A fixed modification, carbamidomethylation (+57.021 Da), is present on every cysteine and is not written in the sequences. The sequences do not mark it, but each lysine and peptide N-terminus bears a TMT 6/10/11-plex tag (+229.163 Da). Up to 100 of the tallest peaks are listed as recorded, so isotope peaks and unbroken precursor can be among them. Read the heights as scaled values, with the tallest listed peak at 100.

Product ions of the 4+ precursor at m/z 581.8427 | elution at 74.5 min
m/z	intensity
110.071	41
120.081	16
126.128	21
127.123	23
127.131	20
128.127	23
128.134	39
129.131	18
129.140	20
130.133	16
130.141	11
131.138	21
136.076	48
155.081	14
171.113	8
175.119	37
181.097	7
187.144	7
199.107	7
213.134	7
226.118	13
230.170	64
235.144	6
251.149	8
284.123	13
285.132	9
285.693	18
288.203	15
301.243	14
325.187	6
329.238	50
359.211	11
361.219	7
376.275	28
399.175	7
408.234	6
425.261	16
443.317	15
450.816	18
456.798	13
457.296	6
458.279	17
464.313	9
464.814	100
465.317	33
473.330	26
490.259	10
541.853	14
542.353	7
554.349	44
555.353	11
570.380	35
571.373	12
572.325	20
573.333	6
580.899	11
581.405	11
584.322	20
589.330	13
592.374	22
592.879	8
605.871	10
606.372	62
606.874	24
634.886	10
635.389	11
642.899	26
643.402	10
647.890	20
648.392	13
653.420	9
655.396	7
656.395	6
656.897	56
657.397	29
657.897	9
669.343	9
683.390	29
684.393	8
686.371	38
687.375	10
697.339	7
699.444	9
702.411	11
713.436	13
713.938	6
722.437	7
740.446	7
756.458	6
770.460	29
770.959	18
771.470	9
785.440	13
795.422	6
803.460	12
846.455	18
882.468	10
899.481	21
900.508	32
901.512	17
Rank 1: VELKPGETLNVNFHLR
Posterior probability: 99%
Also possible: none close
Calculated mass: 2323.3418 Da
Precursor error: -0.0 ppm
Share of listed intensity explained: 60%
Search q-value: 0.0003
Protein: Complement C3 (C3, Q2UVX4)
Measured neutral mass: 2323.342 Da
Stretches of unproven order: L3-K4, P5-G6
Explained peaks:
175.119 y1
288.203 y2
425.261 y3
213.134 y3^2
572.325 y4
686.371 y5
785.440 y6
899.481 y7
329.238 b1
458.279 b2
464.814 b4^2
541.853 b6^2
606.372 b7^2
656.897 b8^2
713.436 b9^2
770.460 b10^2
408.234 y3-NH3
669.343 y5-NH3
647.890 b8-H2O^2
301.243 a1
155.081 int. PG
251.149 int. HL
284.123 int. PGE
285.132 int. FH
399.175 int. NFH
110.071 imm(H)
120.081 imm(F)
230.170 cleaved tag
126.128 reporter ion
127.123 reporter ion
127.131 reporter ion
128.127 reporter ion
128.134 reporter ion
129.131 reporter ion
129.140 reporter ion
130.133 reporter ion
130.141 reporter ion
131.138 reporter ion
465.317 b4^2 iso1
542.353 b6^2 iso1
573.333 y4 iso1
606.874 b7^2 iso1
648.392 b8-H2O^2 iso1
657.397 b8^2 iso1
657.897 b8^2 iso2
687.375 y5 iso1
713.938 b9^2 iso1
770.959 b10^2 iso1
Probably co-isolated: VPQVSTPTLVEVSR (3+, m/z 581.01): y3 361.219, y4 490.259, b3 554.349, y5 589.330, b4 653.420, y6 702.411, b5 740.446, y7 803.460, y8 900.508

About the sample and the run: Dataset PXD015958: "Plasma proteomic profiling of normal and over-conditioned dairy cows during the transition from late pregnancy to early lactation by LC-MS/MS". The sample under study is from Bos taurus. Recorded for this sample: strain: Holstein; material: blood plasma. The digestion used trypsin. The mass spectrometer was Q Exactive Plus.